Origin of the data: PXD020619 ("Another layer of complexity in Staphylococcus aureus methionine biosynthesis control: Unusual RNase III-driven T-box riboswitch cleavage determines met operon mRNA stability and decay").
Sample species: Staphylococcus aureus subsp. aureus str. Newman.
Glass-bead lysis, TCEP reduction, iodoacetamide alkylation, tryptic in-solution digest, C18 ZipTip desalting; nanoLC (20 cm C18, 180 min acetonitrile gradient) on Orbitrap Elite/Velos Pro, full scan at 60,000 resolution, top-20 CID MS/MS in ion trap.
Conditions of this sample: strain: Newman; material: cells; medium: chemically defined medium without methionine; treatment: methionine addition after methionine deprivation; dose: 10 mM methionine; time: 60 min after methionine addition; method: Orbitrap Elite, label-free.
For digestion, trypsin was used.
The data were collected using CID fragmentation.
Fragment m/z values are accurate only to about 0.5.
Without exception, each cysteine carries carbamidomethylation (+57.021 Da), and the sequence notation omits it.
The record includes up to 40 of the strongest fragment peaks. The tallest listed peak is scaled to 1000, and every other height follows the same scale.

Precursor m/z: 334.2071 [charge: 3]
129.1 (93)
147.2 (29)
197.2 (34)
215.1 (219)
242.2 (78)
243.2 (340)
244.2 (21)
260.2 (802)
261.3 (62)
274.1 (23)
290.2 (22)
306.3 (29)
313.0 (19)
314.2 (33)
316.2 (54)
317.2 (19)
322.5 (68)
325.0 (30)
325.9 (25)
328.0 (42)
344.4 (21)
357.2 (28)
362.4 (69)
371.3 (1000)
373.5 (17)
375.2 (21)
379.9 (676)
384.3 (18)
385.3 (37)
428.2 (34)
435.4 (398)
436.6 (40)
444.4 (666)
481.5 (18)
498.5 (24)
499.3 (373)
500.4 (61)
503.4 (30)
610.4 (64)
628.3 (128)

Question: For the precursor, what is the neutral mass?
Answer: First m/z − 1.00728, then × 3: 999.599 Da.

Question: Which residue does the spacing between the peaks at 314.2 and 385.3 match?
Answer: The residue matching the gap of 71.1 is alanine (A), residue mass 71.0.

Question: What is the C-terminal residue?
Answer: Lysine, symbol K.

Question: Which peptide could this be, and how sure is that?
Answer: LEAAIKDLK
Estimated probability: 99%
Next best: n/a

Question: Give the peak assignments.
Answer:
- 129.1: y1-H2O
- 147.2: y1
- 215.1: a2
- 242.2: y2-H2O
- 243.2: b2
- 260.2: y2
- 314.2: b3
- 344.4: y6++
- 371.3: b7++
- 375.2: y3
- 379.9: y7++
- 385.3: b4
- 435.4: y8-H2O++
- 444.4: y8++
- 503.4: y4